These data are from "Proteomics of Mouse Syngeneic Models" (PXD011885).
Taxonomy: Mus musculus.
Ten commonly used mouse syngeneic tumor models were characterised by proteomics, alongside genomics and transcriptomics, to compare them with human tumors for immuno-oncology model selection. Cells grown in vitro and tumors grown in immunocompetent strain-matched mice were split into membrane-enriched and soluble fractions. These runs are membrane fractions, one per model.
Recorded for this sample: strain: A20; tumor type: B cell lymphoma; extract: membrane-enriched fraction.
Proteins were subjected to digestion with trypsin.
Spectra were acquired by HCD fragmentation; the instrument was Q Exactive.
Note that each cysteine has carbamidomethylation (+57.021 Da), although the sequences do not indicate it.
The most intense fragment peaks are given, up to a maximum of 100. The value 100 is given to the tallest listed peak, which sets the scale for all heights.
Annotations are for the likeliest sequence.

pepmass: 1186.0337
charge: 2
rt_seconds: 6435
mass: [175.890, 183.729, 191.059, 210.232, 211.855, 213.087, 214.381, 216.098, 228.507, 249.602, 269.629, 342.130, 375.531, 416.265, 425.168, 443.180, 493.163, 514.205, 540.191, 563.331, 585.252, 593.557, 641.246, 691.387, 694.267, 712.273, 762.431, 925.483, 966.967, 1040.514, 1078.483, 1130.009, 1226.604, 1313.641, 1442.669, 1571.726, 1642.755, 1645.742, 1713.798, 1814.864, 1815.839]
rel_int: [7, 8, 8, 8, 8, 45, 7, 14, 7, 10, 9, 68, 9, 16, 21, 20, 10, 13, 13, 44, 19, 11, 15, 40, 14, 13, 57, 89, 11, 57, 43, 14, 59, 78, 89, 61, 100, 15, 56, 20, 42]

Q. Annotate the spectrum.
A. y13 = 1642.755, y7 = 925.483, y11 = 1442.669, y10 = 1313.641, internal-PDE = 342.130, y12 = 1571.726, y9 = 1226.604, y8 = 1040.514, y6 = 762.431, y14 = 1713.798, internal-PD = 213.087, y4 = 563.331, y18^2+ = 1078.483, y5 = 691.387, y15 = 1814.864, internal-PDET = 443.180, internal-PDETAA = 585.252, y3 = 416.265, b6-NH3 = 641.246, b2 = 216.098, b7-NH3 = 712.273, b5-NH3 = 540.191

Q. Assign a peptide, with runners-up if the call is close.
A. TNPDETAAEESWDYAQFQLR
Confidence in the match: 99%

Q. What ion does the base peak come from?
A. m/z 1642.755 is identified as y13, representing the last 13 residues (AEESWDYAQFQLR), charge 1+.